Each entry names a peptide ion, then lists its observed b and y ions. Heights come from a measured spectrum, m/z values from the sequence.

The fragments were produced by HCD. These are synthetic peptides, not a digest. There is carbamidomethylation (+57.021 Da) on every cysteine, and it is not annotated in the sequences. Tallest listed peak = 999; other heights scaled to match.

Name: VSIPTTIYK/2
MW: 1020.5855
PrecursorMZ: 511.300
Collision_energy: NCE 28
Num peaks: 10
187.108 120 b2
310.176 30 y2
361.708 180 y6^2
418.250 70 y7^2
423.260 20 y3
524.308 30 y4
625.356 40 y5
722.408 999 y6
835.492 120 y7
922.524 150 y8

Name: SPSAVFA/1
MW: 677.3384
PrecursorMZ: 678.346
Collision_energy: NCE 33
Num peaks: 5
185.092 240 b2
237.123 230 y2
272.124 170 b3
343.161 999 b4
442.230 619 b5

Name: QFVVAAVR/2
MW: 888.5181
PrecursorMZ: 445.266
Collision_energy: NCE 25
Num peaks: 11
175.119 80 y1
258.169 80 y5^2
274.187 60 y2
276.134 150 b2
307.703 50 y6^2
345.224 270 y3
375.203 90 b3
416.262 999 y4
515.330 889 y5
614.398 759 y6
761.467 90 y7

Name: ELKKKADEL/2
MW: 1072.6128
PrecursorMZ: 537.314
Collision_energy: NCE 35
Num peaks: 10
132.102 222 y1
243.134 666 b2
407.245 311 b7^2
416.250 155 y7^2
471.766 999 b8^2
472.792 355 y8^2
575.304 377 y5
703.398 843 y6
813.483 178 b7
831.493 644 y7

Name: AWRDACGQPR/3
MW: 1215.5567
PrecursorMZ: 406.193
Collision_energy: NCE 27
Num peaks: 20
136.589 30 y2^2
175.119 130 y1
258.124 70 b2
265.130 50 b4^2
272.172 519 y2
300.648 50 b5^2
380.663 50 b6^2
400.230 90 y3
409.174 20 b7^2
414.225 30 b3
457.252 679 y4
480.227 779 y8^2
529.252 140 b4
573.267 999 y9^2
600.289 220 b5
617.282 160 y5
760.320 50 b6
803.346 30 y7
817.341 50 b7
945.400 10 b8

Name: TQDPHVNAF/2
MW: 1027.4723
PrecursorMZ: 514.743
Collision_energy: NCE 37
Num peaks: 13
166.086 999 y1
230.114 619 b2
290.130 30 b5^2
345.140 190 b3
396.685 50 b7^2
432.204 70 b8^2
579.252 270 b5
587.294 290 y5
678.321 120 b6
684.346 689 y6
792.363 110 b7
799.373 60 y7
863.401 40 b8